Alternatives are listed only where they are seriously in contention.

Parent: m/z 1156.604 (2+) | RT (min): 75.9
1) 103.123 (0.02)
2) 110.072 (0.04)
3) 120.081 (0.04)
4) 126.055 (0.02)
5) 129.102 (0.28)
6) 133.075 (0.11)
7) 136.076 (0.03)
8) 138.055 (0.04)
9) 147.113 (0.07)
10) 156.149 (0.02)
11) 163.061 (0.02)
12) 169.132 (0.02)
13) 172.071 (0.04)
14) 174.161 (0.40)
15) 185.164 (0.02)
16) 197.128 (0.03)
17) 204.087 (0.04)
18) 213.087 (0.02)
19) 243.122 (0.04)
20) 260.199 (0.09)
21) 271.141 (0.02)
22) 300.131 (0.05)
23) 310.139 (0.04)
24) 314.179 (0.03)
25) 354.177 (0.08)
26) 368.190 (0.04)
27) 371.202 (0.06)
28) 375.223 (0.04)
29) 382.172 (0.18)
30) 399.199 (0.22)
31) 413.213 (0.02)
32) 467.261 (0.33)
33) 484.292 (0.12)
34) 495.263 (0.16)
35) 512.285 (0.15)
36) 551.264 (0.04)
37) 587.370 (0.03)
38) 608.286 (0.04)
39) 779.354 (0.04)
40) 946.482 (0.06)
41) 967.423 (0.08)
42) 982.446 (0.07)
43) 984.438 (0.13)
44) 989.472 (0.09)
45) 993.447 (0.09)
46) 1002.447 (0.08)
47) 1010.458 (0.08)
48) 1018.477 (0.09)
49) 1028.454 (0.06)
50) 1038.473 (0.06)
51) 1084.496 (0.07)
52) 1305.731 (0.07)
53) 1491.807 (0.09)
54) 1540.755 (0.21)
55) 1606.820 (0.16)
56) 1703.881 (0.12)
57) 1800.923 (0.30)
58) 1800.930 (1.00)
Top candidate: GAGNVIPPN[Deamidated]ADLVFETELVDIK (98%)
Molecular formula: C104H166N24O35
Share of listed intensity explained: 40%
Precursor neutral mass: 2311.193 Da
Assignments:
imm F	120.081
y1-H2O	129.102
y1	147.113
y2	260.199
internal GNV	271.141
b4	300.131
internal PPN[Deamidated]	310.139
a5	371.202
y3	375.223
b5-NH3	382.172
b5	399.199
a6	484.292
b6-NH3	495.263
b6	512.285
y5	587.370
b11-H2O	989.472
y11	1305.731
y13	1491.807
y14	1606.820
y15	1703.881
y16	1800.923

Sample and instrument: Proteolysis: trypsin.